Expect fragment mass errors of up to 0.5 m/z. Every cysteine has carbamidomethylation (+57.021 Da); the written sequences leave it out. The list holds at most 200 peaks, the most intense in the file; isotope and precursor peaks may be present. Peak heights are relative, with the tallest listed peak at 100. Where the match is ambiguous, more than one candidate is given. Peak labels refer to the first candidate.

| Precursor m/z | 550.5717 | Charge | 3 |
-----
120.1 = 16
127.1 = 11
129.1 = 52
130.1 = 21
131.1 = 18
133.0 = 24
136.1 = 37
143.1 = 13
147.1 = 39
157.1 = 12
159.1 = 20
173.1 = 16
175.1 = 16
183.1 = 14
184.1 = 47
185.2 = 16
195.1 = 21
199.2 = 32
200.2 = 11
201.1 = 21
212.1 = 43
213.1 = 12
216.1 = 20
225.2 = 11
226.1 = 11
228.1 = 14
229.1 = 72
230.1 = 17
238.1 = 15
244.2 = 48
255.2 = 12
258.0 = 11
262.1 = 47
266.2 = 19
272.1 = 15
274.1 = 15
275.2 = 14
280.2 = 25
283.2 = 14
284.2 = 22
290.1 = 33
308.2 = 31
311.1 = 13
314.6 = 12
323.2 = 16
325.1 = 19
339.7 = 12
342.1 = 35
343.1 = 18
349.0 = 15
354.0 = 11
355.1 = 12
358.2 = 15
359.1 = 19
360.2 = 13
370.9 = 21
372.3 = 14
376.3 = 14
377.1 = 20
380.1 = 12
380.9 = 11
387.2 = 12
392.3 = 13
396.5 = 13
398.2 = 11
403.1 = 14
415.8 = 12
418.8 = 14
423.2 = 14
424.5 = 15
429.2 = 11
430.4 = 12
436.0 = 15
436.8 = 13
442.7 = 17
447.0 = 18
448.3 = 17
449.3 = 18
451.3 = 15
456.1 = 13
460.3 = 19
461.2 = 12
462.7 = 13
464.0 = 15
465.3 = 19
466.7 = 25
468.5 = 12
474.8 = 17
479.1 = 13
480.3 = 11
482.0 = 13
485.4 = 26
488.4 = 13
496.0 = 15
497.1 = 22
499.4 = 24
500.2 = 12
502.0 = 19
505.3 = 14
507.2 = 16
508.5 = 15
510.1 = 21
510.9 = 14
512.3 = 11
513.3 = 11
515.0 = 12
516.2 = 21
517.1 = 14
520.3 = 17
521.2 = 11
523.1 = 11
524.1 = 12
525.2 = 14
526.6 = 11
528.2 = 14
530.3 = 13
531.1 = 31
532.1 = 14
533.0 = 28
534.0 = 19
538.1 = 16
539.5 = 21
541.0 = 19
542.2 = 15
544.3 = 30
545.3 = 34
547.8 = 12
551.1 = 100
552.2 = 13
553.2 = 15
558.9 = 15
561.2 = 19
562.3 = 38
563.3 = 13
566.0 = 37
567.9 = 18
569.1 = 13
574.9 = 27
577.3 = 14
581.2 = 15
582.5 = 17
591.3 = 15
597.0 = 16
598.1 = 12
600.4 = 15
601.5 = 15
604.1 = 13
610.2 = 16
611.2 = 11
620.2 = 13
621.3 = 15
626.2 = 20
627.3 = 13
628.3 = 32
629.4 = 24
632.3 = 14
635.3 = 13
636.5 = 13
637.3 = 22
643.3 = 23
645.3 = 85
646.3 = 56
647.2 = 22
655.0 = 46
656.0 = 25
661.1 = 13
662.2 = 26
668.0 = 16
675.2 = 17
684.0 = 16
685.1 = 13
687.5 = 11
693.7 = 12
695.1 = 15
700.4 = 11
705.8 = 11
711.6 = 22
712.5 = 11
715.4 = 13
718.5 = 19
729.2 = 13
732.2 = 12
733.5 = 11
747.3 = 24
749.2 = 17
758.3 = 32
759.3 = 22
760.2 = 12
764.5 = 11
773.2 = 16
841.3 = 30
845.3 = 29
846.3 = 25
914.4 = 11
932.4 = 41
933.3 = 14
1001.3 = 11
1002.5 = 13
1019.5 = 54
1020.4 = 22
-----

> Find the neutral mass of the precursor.
(m/z − 1.00728) × 3 = 1648.693 Da.

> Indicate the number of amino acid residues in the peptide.
The peptide is 14 residues long.

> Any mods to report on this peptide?
None.

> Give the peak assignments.
129.1 → y1-H2O
147.1 → y1
201.1 → a2
229.1 → b2
284.2 → y2
342.1 → b3
466.7 → y8++
531.1 → y4
532.1 → y4 isotope
574.9 → y10++
645.3 → y5
655.0 → y11++
758.3 → y6
845.3 → y7
932.4 → y8
933.3 → y8 isotope
1019.5 → y9
1020.4 → y9 isotope

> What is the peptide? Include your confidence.
1. NNLCESSSINCSHK, 99%

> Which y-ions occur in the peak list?
y1, y2, y4, y5, y6, y7, y8, y9, y10 and y11.

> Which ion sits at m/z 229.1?
The signal at m/z 229.1 is annotated b2: the first 2 residues (NN), charge 1+.